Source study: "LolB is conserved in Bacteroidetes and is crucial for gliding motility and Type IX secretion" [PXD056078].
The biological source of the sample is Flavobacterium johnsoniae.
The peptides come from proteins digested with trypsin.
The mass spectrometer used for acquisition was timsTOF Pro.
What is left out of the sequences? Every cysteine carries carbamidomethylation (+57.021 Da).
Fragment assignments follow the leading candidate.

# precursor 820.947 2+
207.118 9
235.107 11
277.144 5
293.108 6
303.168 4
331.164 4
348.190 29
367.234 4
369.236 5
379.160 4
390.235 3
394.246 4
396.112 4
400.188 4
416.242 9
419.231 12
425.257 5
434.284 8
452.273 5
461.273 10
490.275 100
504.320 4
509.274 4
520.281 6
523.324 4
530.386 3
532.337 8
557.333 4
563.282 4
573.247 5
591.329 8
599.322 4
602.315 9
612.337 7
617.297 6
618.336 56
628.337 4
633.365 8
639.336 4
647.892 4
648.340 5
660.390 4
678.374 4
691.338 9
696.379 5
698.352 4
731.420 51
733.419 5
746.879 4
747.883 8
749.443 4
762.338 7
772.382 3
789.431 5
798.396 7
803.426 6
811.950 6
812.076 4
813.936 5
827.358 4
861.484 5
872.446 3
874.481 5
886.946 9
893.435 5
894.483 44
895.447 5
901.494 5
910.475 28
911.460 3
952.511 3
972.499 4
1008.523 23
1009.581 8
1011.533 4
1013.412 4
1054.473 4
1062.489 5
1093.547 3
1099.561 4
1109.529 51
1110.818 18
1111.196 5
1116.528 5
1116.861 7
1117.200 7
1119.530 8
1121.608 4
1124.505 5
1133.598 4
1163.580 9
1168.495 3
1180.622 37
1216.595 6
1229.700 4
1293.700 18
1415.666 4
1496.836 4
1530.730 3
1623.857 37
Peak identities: 490.275 (y4) | 618.336 (y5) | 731.420 (y6) | 894.483 (y7) | 1180.622 (y10) | 348.190 (b3) | 910.475 (b8) | 1008.523 (y8) | 1293.700 (y11) | 235.107 (b2) | 461.273 (b4) | 1163.580 (y10-NH3) | 633.365 (b6) | 811.950 (p-H2O(2+)) | 893.435 (b8-NH3) | 379.160 (int. TNY) | 1133.598 (b10-H2O)
Proposed peptide: AYILATNYLQPFAR (secure, 99%)
Modifications: none
Explained intensity: 46%
Backbone bonds with an ion: 8 of 13
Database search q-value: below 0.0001
Protein match: DUF2480 family protein (SAMN05444388_101768, A0A1M5HAC3)
Location: 137-150
Measured neutral mass: 1639.879 Da